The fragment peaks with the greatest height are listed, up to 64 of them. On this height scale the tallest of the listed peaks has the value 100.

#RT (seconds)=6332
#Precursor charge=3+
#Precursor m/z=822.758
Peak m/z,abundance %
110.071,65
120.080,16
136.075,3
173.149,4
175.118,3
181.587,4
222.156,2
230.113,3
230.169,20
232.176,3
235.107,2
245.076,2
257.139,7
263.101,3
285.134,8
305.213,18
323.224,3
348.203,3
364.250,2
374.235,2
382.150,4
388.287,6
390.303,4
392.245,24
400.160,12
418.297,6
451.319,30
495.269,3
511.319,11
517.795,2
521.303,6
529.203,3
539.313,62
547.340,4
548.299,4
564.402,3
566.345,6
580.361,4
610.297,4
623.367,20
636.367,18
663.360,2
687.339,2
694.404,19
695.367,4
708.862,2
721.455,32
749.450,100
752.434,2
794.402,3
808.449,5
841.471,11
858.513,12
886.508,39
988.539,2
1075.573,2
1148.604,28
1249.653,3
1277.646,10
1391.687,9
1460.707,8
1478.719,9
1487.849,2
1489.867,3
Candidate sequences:
- [TMTpro]-SFPLHFDENSFFAGDK[TMTpro] (0.99)
Theoretical neutral mass: 2465.2513 Da
Bonds covered: 14 of 15
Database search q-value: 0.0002
Protein match: ERO1-like protein alpha (Ero1a, Q8R180)
Protein positions: 349-364
Species: Mus musculus
Precursor neutral mass: 2465.252 Da
Peak labels: 110.071 (immonium H), 120.080 (immonium F), 235.107 (int(SF)), 245.076 (int(DE)), 257.139 (int(HF-CO)), 263.101 (int(FD)), 285.134 (int(HF)), 305.213 (intact tag), 348.203 (int(PLH)), 364.250 (a1), 392.245 (b1), 400.160 (int(HFD)), 451.319 (y1), 495.269 (int(FPLH)), 511.319 (a2), 521.303 (b2-H2O), 529.203 (int(HFDE)), 539.313 (b2), 566.345 (y2), 610.297 (int(PLHFD)), 623.367 (y3), 636.367 (b3), 687.339 (b9-H2O²⁺), 694.404 (y4), 721.455 (a4), 749.450 (b4), 841.471 (y5), 858.513 (a5), 886.508 (b5), 988.539 (y6), 1075.573 (y7), 1148.604 (b7), 1249.653 (a8), 1277.646 (b8), 1391.687 (b9), 1460.707 (b10-H2O), 1478.719 (b10)

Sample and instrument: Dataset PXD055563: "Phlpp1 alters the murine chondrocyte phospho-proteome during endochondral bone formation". Sample origin: Mus musculus. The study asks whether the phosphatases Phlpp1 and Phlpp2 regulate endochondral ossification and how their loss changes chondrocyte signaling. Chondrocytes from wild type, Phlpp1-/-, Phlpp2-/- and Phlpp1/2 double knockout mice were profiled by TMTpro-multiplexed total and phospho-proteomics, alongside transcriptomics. Recorded for this sample: material: chondrocytes; extract: total protein (unenriched); fraction: 10. The proteins had been digested by trypsin. Which instrument? Orbitrap Fusion Lumos.